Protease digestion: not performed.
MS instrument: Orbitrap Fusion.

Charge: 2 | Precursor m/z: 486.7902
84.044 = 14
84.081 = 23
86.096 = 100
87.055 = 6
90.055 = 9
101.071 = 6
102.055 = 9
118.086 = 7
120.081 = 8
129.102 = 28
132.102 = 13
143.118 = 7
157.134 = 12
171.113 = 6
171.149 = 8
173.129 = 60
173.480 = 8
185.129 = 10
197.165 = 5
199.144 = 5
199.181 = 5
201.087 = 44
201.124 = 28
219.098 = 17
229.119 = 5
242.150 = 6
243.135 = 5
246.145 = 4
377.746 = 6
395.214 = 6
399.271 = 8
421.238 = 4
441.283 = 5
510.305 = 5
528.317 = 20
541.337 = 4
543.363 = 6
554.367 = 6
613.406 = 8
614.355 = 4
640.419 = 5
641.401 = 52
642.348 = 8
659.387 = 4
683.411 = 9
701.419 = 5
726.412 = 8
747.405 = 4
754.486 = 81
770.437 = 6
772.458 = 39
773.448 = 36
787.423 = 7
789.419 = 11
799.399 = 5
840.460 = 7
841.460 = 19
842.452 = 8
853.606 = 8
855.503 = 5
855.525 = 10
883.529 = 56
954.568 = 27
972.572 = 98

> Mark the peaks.
m/z 90.055: y1 +A
m/z 219.098: y2 +E
m/z 701.419: y6
m/z 772.458: y7 +A
m/z 201.124: b2 +SL
m/z 528.317: b5 +AKQ
m/z 641.401: b6 +I
m/z 754.486: b7 +I
m/z 377.746: b7++
m/z 883.529: b8 +E
m/z 201.087: y2-H2O
m/z 683.411: y6-H2O
m/z 510.305: b5-H2O
m/z 173.129: a2
m/z 613.406: a6
m/z 972.572: precursor
m/z 157.134: internal LA-CO
m/z 185.129: internal LA
m/z 242.150: internal QI
m/z 243.135: internal IE
m/z 441.283: internal LAKQ
m/z 84.044: Imm-E-H2O
m/z 84.081: Imm-K-NH3
m/z 86.096: Imm-L/I
m/z 101.071: Imm-Q
m/z 102.055: Imm-E

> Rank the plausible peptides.
SLAKQIIEA
Est. probability: 0.99
Competing matches: none

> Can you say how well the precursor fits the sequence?
The error is +0.7 ppm relative to the theoretical m/z of 486.7898.